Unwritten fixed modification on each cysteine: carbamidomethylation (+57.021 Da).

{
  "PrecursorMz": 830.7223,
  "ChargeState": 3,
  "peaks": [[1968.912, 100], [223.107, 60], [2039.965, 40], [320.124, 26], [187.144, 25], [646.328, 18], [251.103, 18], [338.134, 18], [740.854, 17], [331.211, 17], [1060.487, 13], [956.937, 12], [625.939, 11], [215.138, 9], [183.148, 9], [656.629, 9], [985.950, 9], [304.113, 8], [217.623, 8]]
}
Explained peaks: {"331.211": "y3 +VGR", "646.328": "y5 +WE", "740.854": "y12^2", "1968.912": "y17", "2039.965": "y18 +A", "251.103": "b2 +SY", "338.134": "b3 +S", "320.124": "b3-H2O", "223.107": "a2"}
Proposed peptide: SYSLAGCTVAPGFDFRDWEVGR (0.90)
Calculated monoisotopic mass: 2489.1434 Da | Error: +0.7 ppm | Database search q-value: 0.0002 | Species: Nitrososphaera viennensis

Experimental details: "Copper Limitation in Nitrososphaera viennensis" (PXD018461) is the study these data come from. Species: Nitrososphaera viennensis EN76. Experimental condition: strain: EN76; material: cells; treatment: copper limitation (TETA chelator); time: 13 days; extract: TRIzol protein extract. Proteins were cut into peptides with trypsin. The spectra were recorded on Q Exactive Plus. Fragment peaks have been charge-reduced to 1+ wherever their charge could be determined.